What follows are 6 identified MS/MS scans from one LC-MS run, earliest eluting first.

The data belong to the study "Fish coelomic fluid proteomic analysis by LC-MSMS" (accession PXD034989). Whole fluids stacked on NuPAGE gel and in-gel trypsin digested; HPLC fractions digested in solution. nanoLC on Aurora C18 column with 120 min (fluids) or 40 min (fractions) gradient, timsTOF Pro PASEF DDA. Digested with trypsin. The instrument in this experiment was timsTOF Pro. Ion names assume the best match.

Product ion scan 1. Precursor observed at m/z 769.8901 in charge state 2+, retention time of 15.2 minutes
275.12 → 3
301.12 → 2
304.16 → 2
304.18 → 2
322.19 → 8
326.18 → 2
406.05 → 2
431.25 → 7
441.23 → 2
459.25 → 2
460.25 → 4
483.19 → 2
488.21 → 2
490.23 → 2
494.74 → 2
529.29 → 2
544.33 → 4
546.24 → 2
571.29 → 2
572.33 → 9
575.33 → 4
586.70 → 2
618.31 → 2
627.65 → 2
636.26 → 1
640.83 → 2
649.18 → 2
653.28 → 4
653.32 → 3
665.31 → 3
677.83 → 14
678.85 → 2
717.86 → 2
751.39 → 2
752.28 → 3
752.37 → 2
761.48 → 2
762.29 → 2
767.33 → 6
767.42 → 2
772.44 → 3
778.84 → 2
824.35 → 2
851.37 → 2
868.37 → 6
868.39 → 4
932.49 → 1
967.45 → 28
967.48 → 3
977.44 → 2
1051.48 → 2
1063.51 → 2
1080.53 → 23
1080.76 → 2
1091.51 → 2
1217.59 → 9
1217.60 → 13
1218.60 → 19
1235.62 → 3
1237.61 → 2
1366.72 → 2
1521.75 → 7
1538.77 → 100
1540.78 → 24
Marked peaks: y2 at 304.16, y4 at 490.23, y5 at 653.28, y6 at 767.33, y8 at 967.45, y9 at 1080.53, y10 at 1217.59, y11++ at 677.83, b3 at 322.19, b4 at 459.25, b5 at 572.33, b11 at 1235.62, b11++ at 618.31, y5-NH3 at 636.26, y9-NH3 at 1063.51, b4-H2O at 441.23, b11-H2O at 1217.60, b11-NH3 at 1218.60, a4 at 431.25, a5 at 544.33, precursor at 1538.77, internal HH at 275.12
Plausible peptides:
#1 ALHHIVTNYGEER, very high
Protein: Peptidoglycan recognition protein 2 (LOC116042871, A0A8D0DH17)
Order taken from the database: A1-L2, V6-T7, G10-E11, E12-R13

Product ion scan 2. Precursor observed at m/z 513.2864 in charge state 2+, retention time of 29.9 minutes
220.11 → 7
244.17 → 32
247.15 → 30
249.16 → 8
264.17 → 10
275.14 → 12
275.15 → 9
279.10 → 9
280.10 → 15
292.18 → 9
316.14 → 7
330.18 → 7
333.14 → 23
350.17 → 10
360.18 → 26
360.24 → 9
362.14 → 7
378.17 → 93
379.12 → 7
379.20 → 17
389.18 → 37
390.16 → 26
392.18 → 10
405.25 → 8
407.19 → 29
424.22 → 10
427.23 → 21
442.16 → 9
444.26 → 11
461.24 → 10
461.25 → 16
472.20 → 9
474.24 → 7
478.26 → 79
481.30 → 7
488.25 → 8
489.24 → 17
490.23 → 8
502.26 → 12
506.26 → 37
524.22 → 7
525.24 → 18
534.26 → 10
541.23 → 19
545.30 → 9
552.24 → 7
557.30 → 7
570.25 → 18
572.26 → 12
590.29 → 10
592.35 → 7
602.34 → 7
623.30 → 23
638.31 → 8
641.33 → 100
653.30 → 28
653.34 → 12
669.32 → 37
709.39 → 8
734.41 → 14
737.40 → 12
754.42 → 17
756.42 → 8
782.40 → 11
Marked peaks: y2 at 244.17, y6 at 734.41, b3 at 407.19, b4 at 506.26, b5 at 669.32, b6 at 782.40, b2-NH3 at 275.14, b3-H2O at 389.18, b3-NH3 at 390.16, b4-H2O at 488.25, b4-NH3 at 489.24, a2 at 264.17, a3 at 379.20, a4 at 478.26, a5 at 641.33, a6 at 754.42, internal YDV at 378.17, internal YDVY at 541.23
Plausible peptides:
#1 KYDVYIPK, high
Order taken from the database: K1-Y2, P7-K8

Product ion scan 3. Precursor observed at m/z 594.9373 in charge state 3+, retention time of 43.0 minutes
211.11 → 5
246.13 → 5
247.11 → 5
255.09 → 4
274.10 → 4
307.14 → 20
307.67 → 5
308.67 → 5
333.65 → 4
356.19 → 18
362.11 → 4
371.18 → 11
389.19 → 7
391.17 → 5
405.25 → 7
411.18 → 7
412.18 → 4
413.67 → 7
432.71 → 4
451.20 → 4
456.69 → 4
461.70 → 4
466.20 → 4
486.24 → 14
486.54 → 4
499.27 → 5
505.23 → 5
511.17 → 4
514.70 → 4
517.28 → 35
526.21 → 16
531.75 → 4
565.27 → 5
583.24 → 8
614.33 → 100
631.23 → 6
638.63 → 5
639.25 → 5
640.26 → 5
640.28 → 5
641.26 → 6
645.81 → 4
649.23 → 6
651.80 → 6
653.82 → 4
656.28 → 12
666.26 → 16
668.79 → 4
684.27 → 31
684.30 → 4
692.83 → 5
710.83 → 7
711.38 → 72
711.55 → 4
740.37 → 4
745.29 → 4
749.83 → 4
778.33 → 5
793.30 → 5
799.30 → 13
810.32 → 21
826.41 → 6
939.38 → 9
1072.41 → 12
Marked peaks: y2 at 307.14, y4 at 517.28, y5 at 614.33, y5++ at 307.67, y6 at 711.38, y6++ at 356.19, y7 at 826.41, b3 at 411.18, b4 at 526.21, b5 at 583.24, b6 at 684.27, b9 at 1072.41, y4-H2O at 499.27, b6-H2O at 666.26, b8-H2O at 939.38, a2 at 246.13, a6 at 656.28, internal DGT at 274.10, internal PLC(cam) at 371.18, internal PPPL at 405.25
Plausible peptides:
#1 C(cam)LHDGTWSDPPPLC(cam)K, very high
Protein: Beta-2-glycoprotein 1 (LOC116043043, A0A8C9YAD3)
Order taken from the database: C1-H3, W7-S8, P12-L13, C14-K15

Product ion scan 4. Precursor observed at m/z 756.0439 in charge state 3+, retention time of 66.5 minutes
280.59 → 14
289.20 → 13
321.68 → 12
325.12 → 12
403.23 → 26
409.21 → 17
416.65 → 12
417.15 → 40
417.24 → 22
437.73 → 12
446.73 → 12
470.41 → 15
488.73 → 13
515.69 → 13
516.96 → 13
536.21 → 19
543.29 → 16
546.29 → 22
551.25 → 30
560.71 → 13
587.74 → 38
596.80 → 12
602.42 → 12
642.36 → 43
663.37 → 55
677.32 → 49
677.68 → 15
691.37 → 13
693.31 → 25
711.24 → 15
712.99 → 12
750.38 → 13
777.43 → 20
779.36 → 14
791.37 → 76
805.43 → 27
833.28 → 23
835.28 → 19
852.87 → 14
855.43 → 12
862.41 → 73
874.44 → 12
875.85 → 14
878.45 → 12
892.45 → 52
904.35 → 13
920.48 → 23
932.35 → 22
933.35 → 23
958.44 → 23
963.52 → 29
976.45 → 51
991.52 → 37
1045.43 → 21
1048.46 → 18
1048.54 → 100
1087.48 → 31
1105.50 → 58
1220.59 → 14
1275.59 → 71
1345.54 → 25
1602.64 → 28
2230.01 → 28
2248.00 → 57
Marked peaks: y3 at 417.24, y4 at 546.29, y5 at 677.32, y6 at 791.37, y7 at 862.41, y8 at 976.45, y8++ at 488.73, y9 at 1105.50, y11 at 1275.59, b5 at 543.29, b6 at 642.36, b6++ at 321.68, b7 at 805.43, b8 at 892.45, b8++ at 446.73, b9 at 991.52, b10 at 1048.54, y8-H2O at 958.44, y9-H2O at 1087.48, b8-H2O at 874.44, b8-H2O++ at 437.73, a7 at 777.43, a9 at 963.52, precursor-NH3+++ at 750.38
Plausible peptides:
#1 RADVTVYSVGIENANMEELR, very high
Order taken from the database: R1-T5, E18-R20

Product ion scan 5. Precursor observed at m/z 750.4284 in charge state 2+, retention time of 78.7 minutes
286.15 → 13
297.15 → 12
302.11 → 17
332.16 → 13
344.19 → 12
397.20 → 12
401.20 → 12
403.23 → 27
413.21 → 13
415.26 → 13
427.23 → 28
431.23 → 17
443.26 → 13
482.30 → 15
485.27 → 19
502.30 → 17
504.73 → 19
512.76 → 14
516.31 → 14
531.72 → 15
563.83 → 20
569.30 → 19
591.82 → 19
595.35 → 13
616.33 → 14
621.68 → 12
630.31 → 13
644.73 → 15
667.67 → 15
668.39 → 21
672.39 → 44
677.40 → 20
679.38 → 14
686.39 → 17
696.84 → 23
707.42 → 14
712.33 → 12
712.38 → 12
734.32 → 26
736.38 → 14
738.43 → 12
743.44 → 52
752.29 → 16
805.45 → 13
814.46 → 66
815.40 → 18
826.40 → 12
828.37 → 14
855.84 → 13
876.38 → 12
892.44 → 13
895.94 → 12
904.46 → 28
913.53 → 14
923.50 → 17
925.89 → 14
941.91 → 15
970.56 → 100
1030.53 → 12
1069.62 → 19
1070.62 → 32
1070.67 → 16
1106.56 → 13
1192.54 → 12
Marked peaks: y6 at 672.39, y7 at 743.44, y8 at 814.46, y9 at 913.53, y10 at 970.56, y11 at 1069.62, b3 at 332.16, b4 at 431.23, b7 at 686.39, b4-H2O at 413.21, b6-H2O at 569.30, a4 at 403.23, internal PFV at 344.19, internal PFVV at 443.26
Plausible peptides:
#1 SPFVVGVAAPLDLSK, very high
Protein: Filamin B (flnbl, A0A8D0DGS8)
Order taken from the database: S1-F3, P10-K15

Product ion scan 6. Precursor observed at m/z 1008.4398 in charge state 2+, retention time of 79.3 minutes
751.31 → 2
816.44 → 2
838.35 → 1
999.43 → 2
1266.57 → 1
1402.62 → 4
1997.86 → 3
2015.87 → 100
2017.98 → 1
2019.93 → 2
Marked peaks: y6 at 816.44, y11 at 1402.62, b6 at 751.31, b7 at 838.35, precursor-H2O++ at 999.43, precursor at 2015.87
Plausible peptides:
#1 (pyro)-QLC(cam)TQHSSC(cam)DFFTFVR, high
Protein: Plasma kallikrein-like (LOC116066932, A0A8C9Y1Z2)
Order taken from the database: Q1-Q5, S8-D10, F11-R16